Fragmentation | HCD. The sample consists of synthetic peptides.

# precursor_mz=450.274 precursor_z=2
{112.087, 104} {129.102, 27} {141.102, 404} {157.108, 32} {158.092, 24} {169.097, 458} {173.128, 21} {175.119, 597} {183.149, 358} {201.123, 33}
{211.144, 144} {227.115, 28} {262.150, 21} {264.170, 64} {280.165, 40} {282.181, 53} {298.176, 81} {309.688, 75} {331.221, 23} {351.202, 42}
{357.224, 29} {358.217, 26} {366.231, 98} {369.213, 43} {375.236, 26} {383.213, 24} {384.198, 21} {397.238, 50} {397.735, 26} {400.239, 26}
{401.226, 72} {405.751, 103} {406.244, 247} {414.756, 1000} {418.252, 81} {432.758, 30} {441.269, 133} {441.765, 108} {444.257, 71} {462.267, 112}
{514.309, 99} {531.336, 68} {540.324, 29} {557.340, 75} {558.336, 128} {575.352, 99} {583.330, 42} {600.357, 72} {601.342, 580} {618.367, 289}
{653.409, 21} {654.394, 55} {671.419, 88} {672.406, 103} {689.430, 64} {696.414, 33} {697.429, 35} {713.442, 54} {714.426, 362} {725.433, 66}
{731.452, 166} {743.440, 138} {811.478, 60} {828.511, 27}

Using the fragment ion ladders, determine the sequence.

The neutral mass of the precursor (m/z 450.274, 2+) is 898.533 Da.

The y series goes from the C-terminus, and its starting value is water plus a proton (19.018):
y1 175.119: +156.101 = R
y2 331.221: +156.102 = R
y3 418.252: +87.031 = S
y4 531.336: +113.084 = L/I
y5 618.367: +87.031 = S
y6 731.452: +113.085 = L/I
y7 828.511: +97.059 = P
From the last y ion up to MH+: 71.03 = A

b series (read from the N-terminus; start 1.007, a proton):
b2 169.097: +168.090 = possibly A + P
b3 282.181: +113.084 = L/I
b4 369.213: +87.032 = S
b ion 725.433: +356.220 = residues not identified by this step
From the end of the b ladder to the whole peptide (MH+, less water): 156.10 = R

The match is the peptide APLSLSRR. Its calculated mass is 898.535 Da. Note that the steps do not separate L from I.

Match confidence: 0.99
Fragment annotation: 112.087 -> imm(R-NH3); 141.102 -> a2+; 157.108 -> y1-H2O+; 158.092 -> y1-NH3+; 169.097 -> b2+; 173.128 -> int. LS-CO; 175.119 -> y1+; 183.149 -> int. PL-CO; 201.123 -> int. LS; 211.144 -> int. PL; 264.170 -> b3-H2O+; 280.165 -> int. PLS-H2O; 282.181 -> b3+; 298.176 -> int. PLS; 309.688 -> y5++; 331.221 -> y2+; 351.202 -> b4-H2O+; 357.224 -> y6-H2O++; 366.231 -> y6++; 369.213 -> b4+; 400.239 -> y3-H2O+; 401.226 -> y3-NH3+; 405.751 -> y7-H2O++; 406.244 -> y7-NH3++; 414.756 -> y7++; 418.252 -> y3+; 441.269 -> p-H2O++; 441.765 -> p-NH3++; 444.257 -> int. SLSR; 514.309 -> y4-NH3+; 531.336 -> y4+; 600.357 -> y5-H2O+; 601.342 -> y5-NH3+; 618.367 -> y5+; 654.394 -> int. PLSLSR; 713.442 -> y6-H2O+; 714.426 -> y6-NH3+; 725.433 -> b7+; 731.452 -> y6+; 811.478 -> y7-NH3+; 828.511 -> y7+